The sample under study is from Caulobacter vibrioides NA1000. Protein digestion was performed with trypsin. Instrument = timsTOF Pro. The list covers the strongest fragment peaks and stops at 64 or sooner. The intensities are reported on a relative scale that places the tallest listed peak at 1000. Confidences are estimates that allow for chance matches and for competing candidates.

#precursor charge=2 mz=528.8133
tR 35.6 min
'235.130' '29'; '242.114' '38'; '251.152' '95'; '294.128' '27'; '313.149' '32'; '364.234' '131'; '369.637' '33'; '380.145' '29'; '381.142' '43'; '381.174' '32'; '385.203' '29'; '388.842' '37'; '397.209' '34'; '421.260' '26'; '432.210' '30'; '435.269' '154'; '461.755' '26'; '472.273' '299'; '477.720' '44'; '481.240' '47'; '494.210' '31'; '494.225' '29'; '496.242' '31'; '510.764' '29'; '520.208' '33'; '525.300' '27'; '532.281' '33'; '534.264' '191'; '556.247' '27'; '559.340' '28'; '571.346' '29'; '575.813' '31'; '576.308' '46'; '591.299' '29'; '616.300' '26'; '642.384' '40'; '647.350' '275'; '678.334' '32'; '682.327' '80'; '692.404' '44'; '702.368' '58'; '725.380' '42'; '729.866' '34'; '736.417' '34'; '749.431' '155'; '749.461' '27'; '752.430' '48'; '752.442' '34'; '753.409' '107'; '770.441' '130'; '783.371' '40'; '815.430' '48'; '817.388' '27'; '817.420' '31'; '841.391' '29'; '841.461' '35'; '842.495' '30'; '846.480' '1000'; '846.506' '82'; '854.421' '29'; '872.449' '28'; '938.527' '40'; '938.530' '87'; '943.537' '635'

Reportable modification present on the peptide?
No, nothing to report.

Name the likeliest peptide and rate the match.
LPPGSAIVFR (confidence 0.99)

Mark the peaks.
y(8) = 846.480 | y(9) = 943.537 | y(9)^2 = 472.273 | y(7) = 749.431 | y(6) = 692.404 | PGS internal = 242.114 | PGSA internal = 313.149 | PGSAIV internal = 525.300 | y(3) = 421.260